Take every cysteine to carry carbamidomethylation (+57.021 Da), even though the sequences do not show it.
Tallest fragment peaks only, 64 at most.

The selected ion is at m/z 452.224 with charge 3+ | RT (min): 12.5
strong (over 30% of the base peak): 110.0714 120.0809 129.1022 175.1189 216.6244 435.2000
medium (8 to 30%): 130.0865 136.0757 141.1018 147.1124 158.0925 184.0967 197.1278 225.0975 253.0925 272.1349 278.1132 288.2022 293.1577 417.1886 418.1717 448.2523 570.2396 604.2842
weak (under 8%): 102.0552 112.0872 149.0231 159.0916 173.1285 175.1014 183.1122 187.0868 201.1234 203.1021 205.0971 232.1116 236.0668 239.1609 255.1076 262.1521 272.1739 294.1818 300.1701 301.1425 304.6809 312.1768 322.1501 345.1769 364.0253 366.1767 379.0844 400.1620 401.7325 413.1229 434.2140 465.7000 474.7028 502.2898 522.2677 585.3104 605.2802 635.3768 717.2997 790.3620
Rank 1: DHCVAHK[Succinyl]LFK
Posterior probability: 0.99
Alternatives: none
Molecular formula: C60H91N17O17S
Calculated monoisotopic mass: 1353.6500 Da
Bond coverage: 6 of 9
Protein match: Cytochrome b-c1 complex subunit 6, mitochondrial (Uqcrh, P99028)
Location: 77-86
Species: Mus musculus
Neutral mass: 1353.650 Da
What each peak is: 110.0714 = imm H; 120.0809 = imm F; 129.1022 = y1-H2O; 130.0865 = y1-NH3; 147.1124 = y1; 225.0975 = a2; 253.0925 = b2; 294.1818 = y2; 413.1229 = b3; 465.7000 = b7-H2O²⁺; 474.7028 = b7²⁺; 635.3768 = y4

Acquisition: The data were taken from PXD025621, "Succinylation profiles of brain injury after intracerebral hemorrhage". Species: Mus musculus. The sample: strain: C57BL/6; material: brain tissue; treatment: sham (saline injection); time: 3 days after surgery; extract: succinyllysine-enriched peptides. Protease: trypsin. Peptides were fragmented with HCD and the spectra were recorded on Q Exactive HF.